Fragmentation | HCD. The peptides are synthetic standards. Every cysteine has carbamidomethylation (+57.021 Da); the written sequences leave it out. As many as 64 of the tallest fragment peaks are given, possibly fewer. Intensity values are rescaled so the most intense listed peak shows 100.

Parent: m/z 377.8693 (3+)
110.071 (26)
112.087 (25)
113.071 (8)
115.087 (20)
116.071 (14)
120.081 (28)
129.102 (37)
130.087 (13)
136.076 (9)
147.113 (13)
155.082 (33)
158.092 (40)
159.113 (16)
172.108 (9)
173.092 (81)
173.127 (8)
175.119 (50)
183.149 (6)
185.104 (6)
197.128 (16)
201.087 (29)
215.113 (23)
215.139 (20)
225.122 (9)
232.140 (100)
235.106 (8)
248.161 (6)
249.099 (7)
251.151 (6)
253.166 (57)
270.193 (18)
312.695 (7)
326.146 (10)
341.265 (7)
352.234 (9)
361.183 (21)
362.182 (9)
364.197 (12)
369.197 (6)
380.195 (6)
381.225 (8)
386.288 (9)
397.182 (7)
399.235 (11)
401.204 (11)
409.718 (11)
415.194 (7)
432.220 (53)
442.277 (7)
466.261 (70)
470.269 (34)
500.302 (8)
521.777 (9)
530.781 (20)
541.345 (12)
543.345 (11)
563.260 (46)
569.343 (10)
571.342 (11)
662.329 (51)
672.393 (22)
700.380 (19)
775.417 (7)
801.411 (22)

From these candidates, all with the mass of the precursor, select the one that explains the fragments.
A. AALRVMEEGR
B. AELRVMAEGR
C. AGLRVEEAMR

AELRVMAEGR, option B. Matched b and y ions: 4 for A, 13 for B and 2 for C.

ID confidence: near certain
Peak assignments:
- 175.119: y1
- 232.140: y2
- 361.183: y3
- 432.220: y4
- 563.260: y5
- 662.329: y6
- 409.718: y7²⁺
- 466.261: y8²⁺
- 530.781: y9²⁺
- 201.087: b2
- 470.269: b4
- 569.343: b5
- 700.380: b6
- 158.092: y1-NH3
- 215.113: y2-NH3
- 415.194: y4-NH3
- 401.204: y7-NH3²⁺
- 521.777: y9-H2O²⁺
- 173.092: a2
- 442.277: a4
- 541.345: a5
- 270.193: LR internal
- 381.225: ELR-H2O internal
- 399.235: ELR internal
- 500.302: LRVM internal
- 112.087: imm. R-NH3